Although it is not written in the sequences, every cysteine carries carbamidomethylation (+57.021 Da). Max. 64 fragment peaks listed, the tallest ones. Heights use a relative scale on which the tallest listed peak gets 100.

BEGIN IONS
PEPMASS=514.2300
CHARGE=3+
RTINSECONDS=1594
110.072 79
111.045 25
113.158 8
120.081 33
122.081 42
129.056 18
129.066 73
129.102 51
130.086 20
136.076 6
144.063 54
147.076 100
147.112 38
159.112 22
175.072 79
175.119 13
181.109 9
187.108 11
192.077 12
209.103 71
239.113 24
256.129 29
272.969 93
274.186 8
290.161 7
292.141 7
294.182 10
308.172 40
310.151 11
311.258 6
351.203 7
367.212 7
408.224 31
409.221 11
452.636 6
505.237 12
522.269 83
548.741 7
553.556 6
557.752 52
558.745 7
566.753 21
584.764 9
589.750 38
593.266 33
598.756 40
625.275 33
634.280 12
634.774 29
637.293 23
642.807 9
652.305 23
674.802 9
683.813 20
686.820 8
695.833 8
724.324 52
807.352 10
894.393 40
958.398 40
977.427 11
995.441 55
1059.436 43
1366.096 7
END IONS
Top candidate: SSVAHTSM(+15.99)SDNGGFK
Match confidence: 99%
PTMs: oxidation on M8 | Calculated mass: 1539.6624 Da | Precursor mass error: +3.8 ppm | Share of listed intensity explained: 68% | Protein's organism: Homo sapiens | Neutral mass: 1539.668 Da | Order not shown by the fragments: S7-M8
Assigned peaks:
m/z 110.072: immonium H
m/z 120.081: immonium F
m/z 129.102: y1-H2O
m/z 130.086: y1-NH3
m/z 147.076: a2
m/z 147.112: y1
m/z 159.112: internal SV-CO
m/z 175.072: b2
m/z 181.109: internal AH-CO
m/z 187.108: internal SV
m/z 209.103: internal AH
m/z 239.113: internal HT
m/z 256.129: b3-H2O
m/z 292.141: b6++
m/z 294.182: y2
m/z 308.172: internal VAH
m/z 310.151: y6-H2O++
m/z 351.203: y3
m/z 408.224: y4
m/z 409.221: internal VAHT
m/z 505.237: y5-NH3
m/z 522.269: y5
m/z 566.753: y11-CH4SO++
m/z 589.750: y11-H2O++
m/z 598.756: y11++
m/z 625.275: y12-H2O++
m/z 634.280: y12++
m/z 637.293: y6
m/z 652.305: b7-H2O
m/z 674.802: y13-H2O++
m/z 683.813: y13++
m/z 724.324: y7
m/z 894.393: y9-CH4SO
m/z 958.398: y9
m/z 995.441: y10-CH4SO
m/z 1059.436: y10

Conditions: The specimen is from Homo sapiens. For these spectra the fragmentation method was HCD.